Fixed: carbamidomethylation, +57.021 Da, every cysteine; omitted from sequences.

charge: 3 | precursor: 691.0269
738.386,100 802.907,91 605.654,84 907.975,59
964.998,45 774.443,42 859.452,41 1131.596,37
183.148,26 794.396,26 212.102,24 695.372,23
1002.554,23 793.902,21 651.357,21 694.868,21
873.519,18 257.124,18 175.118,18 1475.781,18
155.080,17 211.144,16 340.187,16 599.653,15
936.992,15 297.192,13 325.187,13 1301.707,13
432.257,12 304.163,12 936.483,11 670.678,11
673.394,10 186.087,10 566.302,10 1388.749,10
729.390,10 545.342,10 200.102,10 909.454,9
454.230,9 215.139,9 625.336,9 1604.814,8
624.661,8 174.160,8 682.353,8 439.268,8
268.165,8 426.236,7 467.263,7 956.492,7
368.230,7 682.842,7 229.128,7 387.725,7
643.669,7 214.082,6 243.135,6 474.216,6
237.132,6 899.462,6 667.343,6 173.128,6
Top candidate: AAGGPLESSGIEEVTQLKER
ID confidence: 0.99
Alternative assignments: none found
Mods: none; Elemental formula: C87H147N25O33; Calculated monoisotopic mass: 2070.0593 Da; Precursor error: -0.2 ppm; Matched intensity: 82%; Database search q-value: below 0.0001; Observed mass: 2070.059 Da; Residues whose order the peaks leave open: G10-I11
Fragment assignments: y1 (175.118), y2 (304.163), y3 (432.257), y4 (545.342), y5 (673.394), y6 (774.443), y6 2+ (387.725), y7 (873.519), y8 (1002.554), y9 (1131.596), y9 2+ (566.302), y11 (1301.707), y11 2+ (651.357), y12 (1388.749), y12 2+ (694.868), y13 (1475.781), y13 2+ (738.386), y14 (1604.814), y14 2+ (802.907), y15 2+ (859.452), y16 2+ (907.975), y17 2+ (936.483), y17 3+ (624.661), y18 2+ (964.998), y18 3+ (643.669), y19 3+ (667.343), b3 (200.102), b4 (257.124), b6 (467.263), y13-H2O 2+ (729.390), y14-H2O 2+ (793.902), y14-NH3 2+ (794.396), y16-NH3 2+ (899.462), y18-NH3 2+ (956.492), a4 (229.128), a6 (439.268), internal GP (155.080), internal PL-CO (183.148), internal AGG (186.087), internal PL (211.144), internal GGP (212.102), internal LE-CO (215.139), internal LE (243.135), internal GPL (268.165), internal GGPL (325.187), internal PLE (340.187), y12 2+ iso1 (695.372), y17 2+ iso1 (936.992)

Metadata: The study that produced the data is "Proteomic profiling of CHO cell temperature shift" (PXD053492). The sample was taken from Cricetulus griseus. Conditions of this sample: strain: CHO-K1 (monoclonal antibody producing); material: cells; medium: SFM-II; treatment: 37 °C (no shift). Enzymatic digestion was performed using trypsin. The instrument was Orbitrap Eclipse, and the fragmentation method was HCD.